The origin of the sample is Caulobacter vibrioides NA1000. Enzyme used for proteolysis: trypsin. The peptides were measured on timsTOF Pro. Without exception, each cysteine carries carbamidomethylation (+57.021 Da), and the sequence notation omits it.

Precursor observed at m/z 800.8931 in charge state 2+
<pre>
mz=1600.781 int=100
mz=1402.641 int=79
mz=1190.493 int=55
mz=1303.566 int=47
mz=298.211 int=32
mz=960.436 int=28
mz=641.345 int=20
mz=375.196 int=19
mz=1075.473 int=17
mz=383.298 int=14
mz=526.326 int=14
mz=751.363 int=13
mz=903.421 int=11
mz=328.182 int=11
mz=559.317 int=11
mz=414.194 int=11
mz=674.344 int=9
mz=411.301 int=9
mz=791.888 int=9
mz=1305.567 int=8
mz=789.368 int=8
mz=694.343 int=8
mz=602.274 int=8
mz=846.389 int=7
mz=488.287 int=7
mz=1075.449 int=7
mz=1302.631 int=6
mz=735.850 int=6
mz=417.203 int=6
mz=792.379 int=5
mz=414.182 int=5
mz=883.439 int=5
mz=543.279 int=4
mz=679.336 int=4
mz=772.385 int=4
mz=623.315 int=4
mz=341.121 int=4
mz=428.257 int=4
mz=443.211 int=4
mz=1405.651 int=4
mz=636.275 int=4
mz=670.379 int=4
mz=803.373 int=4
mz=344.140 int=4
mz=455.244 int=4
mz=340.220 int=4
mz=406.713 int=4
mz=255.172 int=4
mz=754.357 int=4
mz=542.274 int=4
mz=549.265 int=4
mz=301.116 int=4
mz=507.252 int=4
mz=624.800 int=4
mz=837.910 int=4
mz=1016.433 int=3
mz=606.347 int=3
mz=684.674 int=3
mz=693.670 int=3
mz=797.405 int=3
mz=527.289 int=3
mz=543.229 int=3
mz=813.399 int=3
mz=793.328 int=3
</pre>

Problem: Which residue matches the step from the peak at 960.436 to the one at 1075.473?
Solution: Spacing 115.037 -> aspartate (D), residue mass 115.027.

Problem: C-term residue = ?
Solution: Arginine (R).

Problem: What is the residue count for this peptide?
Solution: Peptide length = 16 residues.

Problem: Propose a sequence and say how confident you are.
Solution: VVVLDDGGGDDALAER (0.99)

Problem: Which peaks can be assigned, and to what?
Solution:
  298.211 b3
  375.196 y3
  383.298 a4
  411.301 b4
  443.211 y9-H2O(2+)
  488.287 y4
  526.326 b5
  559.317 y5
  641.345 b6
  674.344 y6
  751.363 y15(2+)
  789.368 y7
  791.888 precursor-H2O(2+)
  792.379 precursor-NH3(2+)
  846.389 y8
  903.421 y9
  960.436 y10
  1075.473 y11
  1190.493 y12
  1303.566 y13
  1402.641 y14
  1600.781 precursor

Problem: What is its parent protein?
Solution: Glycosyltransferase hfsG (hfsG, A0A0H3C998), residues 49 to 64.

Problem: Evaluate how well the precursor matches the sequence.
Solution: Theory gives m/z 800.8943; the error is then -1.5 ppm.

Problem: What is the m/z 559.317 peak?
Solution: The signal at m/z 559.317 corresponds to y5, namely the last 5 residues (ALAER), charge 1+.

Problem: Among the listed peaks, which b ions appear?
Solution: b3, b4, b5 and b6.